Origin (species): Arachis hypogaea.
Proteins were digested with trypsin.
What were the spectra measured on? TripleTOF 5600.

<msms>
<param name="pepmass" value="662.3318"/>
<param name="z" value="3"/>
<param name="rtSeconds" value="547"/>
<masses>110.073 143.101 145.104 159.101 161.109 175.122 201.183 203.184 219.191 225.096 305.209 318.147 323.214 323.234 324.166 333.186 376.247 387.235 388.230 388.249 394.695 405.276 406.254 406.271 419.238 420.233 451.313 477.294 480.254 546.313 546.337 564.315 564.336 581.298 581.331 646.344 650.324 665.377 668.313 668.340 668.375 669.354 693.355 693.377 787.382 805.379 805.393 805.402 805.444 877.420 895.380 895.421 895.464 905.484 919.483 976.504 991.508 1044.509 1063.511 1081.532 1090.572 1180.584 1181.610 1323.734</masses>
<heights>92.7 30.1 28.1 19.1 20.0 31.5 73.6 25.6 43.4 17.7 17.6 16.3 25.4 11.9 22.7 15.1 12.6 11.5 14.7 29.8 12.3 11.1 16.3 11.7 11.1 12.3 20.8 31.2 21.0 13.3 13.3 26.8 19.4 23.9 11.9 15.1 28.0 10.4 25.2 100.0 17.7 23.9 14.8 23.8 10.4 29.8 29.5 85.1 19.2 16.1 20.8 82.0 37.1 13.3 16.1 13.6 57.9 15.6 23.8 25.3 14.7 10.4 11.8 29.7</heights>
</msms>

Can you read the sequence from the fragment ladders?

Neutral mass 1983.974 Da (precursor m/z 662.3318, 3+).

y series, read from the C-terminus, starting from water plus a proton (19.018):
y1 175.122: +156.104 = R
y3 333.186: +158.064 = a gap, perhaps A + S, or G + T
y4 480.254: +147.068 = F
y5 581.298: +101.044 = T
y6 668.340: +87.042 = S
y7 805.393: +137.053 = H
y9 991.508: +186.115 = a gap, perhaps S + V
y10 1090.572: +99.064 = V
The whole peptide (MH+) lies 894.41 above the last y ion, matching residues not identified by this step

b ions, from the N-terminus, starting at a proton (1.007):
b1 406.254: +405.247 = T with the terminal +304.21
b2 477.294: +71.040 = A
b3 564.336: +87.042 = S
b4 693.377: +129.041 = E
b6 895.421: +202.044 = a gap, perhaps D + S
b8 1081.532: +186.111 = a gap, perhaps S + V
b9 1180.584: +99.052 = V

Given the precursor mass, the b ion at 1081.532 and the y ion at 991.508 break bonds that are 87.05 apart: S

The steps fix [iTRAQ8plex]-TASE[202.044]VSVHSTF[158.064]R, where a mass stands for residues that they leave open.

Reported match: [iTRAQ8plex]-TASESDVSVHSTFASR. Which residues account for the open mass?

Gap 202.044 -> SD (202.059)
Gap 158.064 -> AS (158.069)
Total: 1983.980 Da calculated, 1983.974 Da from the precursor.

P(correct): 99%
Peak labels:
  110.073 imm. H
  175.122 y1
  225.096 int. HS
  324.166 int. SVH
  333.186 y3
  394.695 y7-NH3++
  406.254 b1
  477.294 b2
  480.254 y4
  546.313 b3-H2O
  564.336 b3
  581.298 y5
  650.324 y6-H2O
  665.377 a4
  668.340 y6
  693.377 b4
  787.382 y7-H2O
  805.393 y7
  877.420 b6-H2O
  895.421 b6
  976.504 b7-H2O
  991.508 y9
  1063.511 b8-H2O
  1081.532 b8
  1090.572 y10
  1180.584 b9